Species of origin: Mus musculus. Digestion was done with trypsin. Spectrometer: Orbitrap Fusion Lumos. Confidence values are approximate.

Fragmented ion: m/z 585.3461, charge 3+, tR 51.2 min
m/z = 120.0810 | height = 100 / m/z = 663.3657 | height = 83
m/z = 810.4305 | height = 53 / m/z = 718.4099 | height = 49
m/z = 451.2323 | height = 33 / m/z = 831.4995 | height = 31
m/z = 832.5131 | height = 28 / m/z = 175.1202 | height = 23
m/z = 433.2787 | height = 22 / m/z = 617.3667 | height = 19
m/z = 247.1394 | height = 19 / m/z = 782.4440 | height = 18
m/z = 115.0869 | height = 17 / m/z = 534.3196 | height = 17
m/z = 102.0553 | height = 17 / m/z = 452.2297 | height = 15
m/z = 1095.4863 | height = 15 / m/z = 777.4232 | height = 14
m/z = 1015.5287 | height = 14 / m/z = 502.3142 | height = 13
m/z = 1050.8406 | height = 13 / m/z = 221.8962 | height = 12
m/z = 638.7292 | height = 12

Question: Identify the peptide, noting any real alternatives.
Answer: [TMTpro]-QTEFIITSEILR (90%)

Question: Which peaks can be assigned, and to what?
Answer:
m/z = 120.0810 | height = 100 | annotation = immonium F / m/z = 663.3657 | height = 83 | annotation = b3
m/z = 810.4305 | height = 53 | annotation = b4 / m/z = 718.4099 | height = 49 | annotation = y6
m/z = 451.2323 | height = 33 | annotation = ? / m/z = 831.4995 | height = 31 | annotation = y7
m/z = 832.5131 | height = 28 | annotation = ? / m/z = 175.1202 | height = 23 | annotation = y1
m/z = 433.2787 | height = 22 | annotation = b1 / m/z = 617.3667 | height = 19 | annotation = y5
m/z = 247.1394 | height = 19 | annotation = ? / m/z = 782.4440 | height = 18 | annotation = a4
m/z = 115.0869 | height = 17 | annotation = ? / m/z = 534.3196 | height = 17 | annotation = b2
m/z = 102.0553 | height = 17 | annotation = immonium E / m/z = 452.2297 | height = 15 | annotation = ?
m/z = 1095.4863 | height = 15 | annotation = ? / m/z = 777.4232 | height = 14 | annotation = ?
m/z = 1015.5287 | height = 14 | annotation = ? / m/z = 502.3142 | height = 13 | annotation = ?
m/z = 1050.8406 | height = 13 | annotation = ? / m/z = 221.8962 | height = 12 | annotation = ?
m/z = 638.7292 | height = 12 | annotation = ?

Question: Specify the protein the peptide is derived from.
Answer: Tuberin (Tsc2, Q61037), residues 35 to 46.

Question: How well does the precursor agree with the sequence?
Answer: Calc. m/z 585.3388, error +12.4 ppm.